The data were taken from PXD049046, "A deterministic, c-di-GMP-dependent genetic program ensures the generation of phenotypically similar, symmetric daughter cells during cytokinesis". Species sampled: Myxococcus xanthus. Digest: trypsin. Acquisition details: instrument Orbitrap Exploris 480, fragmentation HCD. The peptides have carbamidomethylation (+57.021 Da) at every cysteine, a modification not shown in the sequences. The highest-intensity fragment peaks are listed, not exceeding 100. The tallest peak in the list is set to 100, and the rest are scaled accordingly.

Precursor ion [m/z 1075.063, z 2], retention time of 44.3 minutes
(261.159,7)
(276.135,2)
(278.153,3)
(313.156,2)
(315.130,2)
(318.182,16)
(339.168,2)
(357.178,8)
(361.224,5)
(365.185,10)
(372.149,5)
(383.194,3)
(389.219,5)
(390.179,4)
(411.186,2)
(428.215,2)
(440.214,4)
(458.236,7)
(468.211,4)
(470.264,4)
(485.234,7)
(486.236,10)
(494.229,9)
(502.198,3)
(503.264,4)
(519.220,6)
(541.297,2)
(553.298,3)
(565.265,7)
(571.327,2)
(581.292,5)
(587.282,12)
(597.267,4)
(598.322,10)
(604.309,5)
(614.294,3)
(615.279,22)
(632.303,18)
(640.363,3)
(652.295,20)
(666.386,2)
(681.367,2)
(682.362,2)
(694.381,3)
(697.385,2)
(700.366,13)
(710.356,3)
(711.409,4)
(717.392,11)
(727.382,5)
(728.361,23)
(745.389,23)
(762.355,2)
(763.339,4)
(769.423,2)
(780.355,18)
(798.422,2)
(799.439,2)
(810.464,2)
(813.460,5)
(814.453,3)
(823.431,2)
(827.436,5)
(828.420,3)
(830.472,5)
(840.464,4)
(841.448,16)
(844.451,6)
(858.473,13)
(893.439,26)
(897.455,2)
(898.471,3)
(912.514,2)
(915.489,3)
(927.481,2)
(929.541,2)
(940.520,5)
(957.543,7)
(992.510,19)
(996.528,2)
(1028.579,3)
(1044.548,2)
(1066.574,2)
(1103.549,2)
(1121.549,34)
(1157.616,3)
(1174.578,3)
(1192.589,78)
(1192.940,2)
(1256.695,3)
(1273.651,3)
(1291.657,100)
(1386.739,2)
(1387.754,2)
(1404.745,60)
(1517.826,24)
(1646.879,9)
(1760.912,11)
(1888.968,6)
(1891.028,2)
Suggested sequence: LFGANELIVAEVLQSAESMK
Estimated probability: 0.99
Formula: C95H157N23O31S
Matched intensity: 80%
Residues whose order the peaks leave open: L1-F2, M19-K20
Peak labels: {"y2+ +MK": 278.153, "y3+ +S": 365.185, "y4+ +E": 494.229, "y5+ +A": 565.265, "y6+ +S": 652.295, "y7+ +Q": 780.355, "y8+ +L": 893.439, "y9+ +V": 992.510, "y10+ +E": 1121.549, "y11+ +A": 1192.589, "y12+ +V": 1291.657, "y13+ +I": 1404.745, "y14+ +L": 1517.826, "y15+ +E": 1646.879, "y16+ +N": 1760.912, "y18+ +GA": 1888.968, "b2+ +LF": 261.159, "b3+ +G": 318.182, "b4+ +A": 389.219, "b5+ +N": 503.264, "b6+ +E": 632.303, "b7+ +L": 745.389, "b8+ +I": 858.473, "b9+ +V": 957.543, "b10+ +A": 1028.579, "b11+ +E": 1157.616, "b12+ +V": 1256.695, "y10-H2O+": 1103.549, "y11-H2O+": 1174.578, "y12-H2O+": 1273.651, "y13-H2O+": 1386.739, "b5-NH3+": 486.236, "b6-H2O+": 614.294, "b6-NH3+": 615.279, "b7-H2O+": 727.382, "b7-NH3+": 728.361, "b8-H2O+": 840.464, "b8-NH3+": 841.448, "b9-NH3+": 940.520, "a4+": 361.224, "a6+": 604.309, "a7+": 717.392, "a9+": 929.541, "FGA internal": 276.135, "ANE internal": 315.130, "NEL-H2O internal": 339.168, "NEL internal": 357.178, "GANE internal": 372.149, "FGAN internal": 390.179, "ANEL internal": 428.215, "NELI internal": 470.264, "y13-H2O+ M+1": 1387.754}